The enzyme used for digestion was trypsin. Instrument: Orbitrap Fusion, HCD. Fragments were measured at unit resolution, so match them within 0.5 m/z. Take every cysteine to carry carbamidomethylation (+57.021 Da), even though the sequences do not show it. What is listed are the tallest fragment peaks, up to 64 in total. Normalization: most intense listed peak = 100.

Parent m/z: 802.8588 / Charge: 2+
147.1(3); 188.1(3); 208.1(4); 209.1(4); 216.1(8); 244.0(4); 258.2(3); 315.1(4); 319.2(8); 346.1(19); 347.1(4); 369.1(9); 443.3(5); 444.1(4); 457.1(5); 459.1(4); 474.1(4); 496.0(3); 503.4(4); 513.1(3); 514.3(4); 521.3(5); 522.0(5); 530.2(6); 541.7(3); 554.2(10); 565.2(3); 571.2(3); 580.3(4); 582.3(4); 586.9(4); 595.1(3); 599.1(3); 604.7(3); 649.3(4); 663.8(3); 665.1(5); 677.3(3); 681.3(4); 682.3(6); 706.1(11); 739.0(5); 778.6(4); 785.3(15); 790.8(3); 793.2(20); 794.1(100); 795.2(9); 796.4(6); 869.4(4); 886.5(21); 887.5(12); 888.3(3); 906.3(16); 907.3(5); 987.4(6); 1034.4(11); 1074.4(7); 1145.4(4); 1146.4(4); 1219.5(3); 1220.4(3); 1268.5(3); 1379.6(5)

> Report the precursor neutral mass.
Computed: 1603.703 Da. Method: (m/z − 1.00728) × 2.

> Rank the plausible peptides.
  QPCGQQLSGGASDSGR | high

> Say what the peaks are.
319.2: y3, 521.3: y5, 649.3: y7, 706.1: y8, 793.2: y9, 906.3: y10, 1034.4: y11, 1219.5: y13, 1379.6: y14, 443.3: b4, 571.2: b5, 1145.4: y12-NH3, 208.1: b2-H2O, 369.1: b3-NH3, 554.2: b5-NH3, 682.3: b6-NH3, 1268.5: b13-H2O, 794.1: parent-H2O++, 907.3: y10 13C, 1220.4: y13 13C

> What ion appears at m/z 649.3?
For m/z 649.3, the assignment is y7: the last 7 residues (GASDSGR), charge 1+.

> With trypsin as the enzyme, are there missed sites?
Missed sites: 0.

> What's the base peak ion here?
The signal at m/z 794.1 corresponds to parent-H2O++, namely the whole peptide after loss of water.